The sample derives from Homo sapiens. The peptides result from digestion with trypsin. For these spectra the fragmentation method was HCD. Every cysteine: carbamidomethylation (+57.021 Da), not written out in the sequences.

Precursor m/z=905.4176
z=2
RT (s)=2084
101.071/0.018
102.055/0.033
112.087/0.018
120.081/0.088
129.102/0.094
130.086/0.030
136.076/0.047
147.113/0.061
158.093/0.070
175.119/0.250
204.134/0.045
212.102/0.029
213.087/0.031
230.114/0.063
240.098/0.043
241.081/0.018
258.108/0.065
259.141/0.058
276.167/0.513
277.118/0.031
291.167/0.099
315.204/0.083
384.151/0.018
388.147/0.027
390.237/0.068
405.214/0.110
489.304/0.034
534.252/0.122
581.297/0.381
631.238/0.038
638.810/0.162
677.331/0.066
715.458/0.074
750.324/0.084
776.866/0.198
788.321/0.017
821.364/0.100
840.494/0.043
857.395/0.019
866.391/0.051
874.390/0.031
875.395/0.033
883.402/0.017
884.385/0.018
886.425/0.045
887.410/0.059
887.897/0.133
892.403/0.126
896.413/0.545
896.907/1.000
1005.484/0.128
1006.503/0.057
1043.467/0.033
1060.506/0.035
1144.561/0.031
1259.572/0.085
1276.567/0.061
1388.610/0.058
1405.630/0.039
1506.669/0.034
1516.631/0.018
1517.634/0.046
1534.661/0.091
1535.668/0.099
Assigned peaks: 101.071 [a1+], 102.055 [Imm-E], 112.087 [Imm-R-NH3], 120.081 [Imm-F], 158.093 [y1-NH3+], 175.119 [y1+], 230.114 [a2+], 240.098 [b2-H2O+], 241.081 [b2-NH3+], 258.108 [b2+], 259.141 [y2-NH3+], 276.167 [y2+], 277.118 [int. EF], 388.147 [b3-NH3+], 405.214 [y3+], 534.252 [y4+], 581.297 [y10++], 631.238 [b5-H2O+], 638.810 [y11++], 750.324 [y6+], 776.866 [y13++], 788.321 [b6-NH3+], 821.364 [y7+], 874.390 [y8-H2O+], 875.395 [y8-H2O+ isotope], 892.403 [y8+], 896.413 [precursor-H2O++], 896.907 [precursor-NH3++], 1005.484 [y9+], 1060.506 [b9+], 1144.561 [y10-NH3+], 1405.630 [b12+], 1506.669 [a13+], 1517.634 [b13-NH3+], 1534.661 [b13+], 1535.668 [b13+ isotope]
Candidates:
#1 QEFEDRLAASEEETR (0.99)
PTMs: none
Elemental formula: C74H116N22O31
Precursor error: +1.6 ppm
Matched intensity: 76%
From protein: Centrosomal protein of 131 kDa (CEP131, Q9UPN4)
Protein's organism: Homo sapiens
Stretches of unproven order: Q1-E2, F3-E4, S10-E11